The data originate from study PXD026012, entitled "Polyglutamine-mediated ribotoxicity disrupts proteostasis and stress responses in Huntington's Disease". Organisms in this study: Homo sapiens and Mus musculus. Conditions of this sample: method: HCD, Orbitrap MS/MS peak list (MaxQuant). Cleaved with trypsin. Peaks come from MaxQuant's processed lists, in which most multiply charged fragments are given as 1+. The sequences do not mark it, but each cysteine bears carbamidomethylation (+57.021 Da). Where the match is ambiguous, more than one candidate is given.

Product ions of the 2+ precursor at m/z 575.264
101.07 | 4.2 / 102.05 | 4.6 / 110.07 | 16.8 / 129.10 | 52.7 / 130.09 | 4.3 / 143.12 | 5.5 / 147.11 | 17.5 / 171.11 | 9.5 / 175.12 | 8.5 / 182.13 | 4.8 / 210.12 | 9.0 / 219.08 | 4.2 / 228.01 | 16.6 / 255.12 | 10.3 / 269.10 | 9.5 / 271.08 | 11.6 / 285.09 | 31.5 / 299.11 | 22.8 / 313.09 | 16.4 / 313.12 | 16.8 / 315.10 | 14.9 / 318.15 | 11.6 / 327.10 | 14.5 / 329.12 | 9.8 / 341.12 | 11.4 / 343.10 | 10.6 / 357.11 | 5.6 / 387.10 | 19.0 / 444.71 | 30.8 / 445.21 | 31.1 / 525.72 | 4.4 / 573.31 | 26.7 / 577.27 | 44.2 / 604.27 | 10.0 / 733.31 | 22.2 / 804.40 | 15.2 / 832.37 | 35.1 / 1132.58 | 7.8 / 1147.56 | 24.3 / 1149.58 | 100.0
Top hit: VAM(ox)VEENGER
Assignment confidence: very likely, 90%
PTMs: oxidation on M3 | Molecular formula: C45H76N14O19S | Intensity explained: 15% | Bonds covered: 6 of 9 | Source protein: NudC domain-containing protein 3 (Nudcd3, Q8R1N4) | Location: 228-237 | Order taken from the database: E6-E9
Peak assignments: {"imm(E)": 102.05, "a2": 143.12, "b2": 171.11, "y1": 175.12, "b3": 318.15, "y9^2+": 525.72, "y5": 604.27, "y6": 733.31, "y7": 832.37}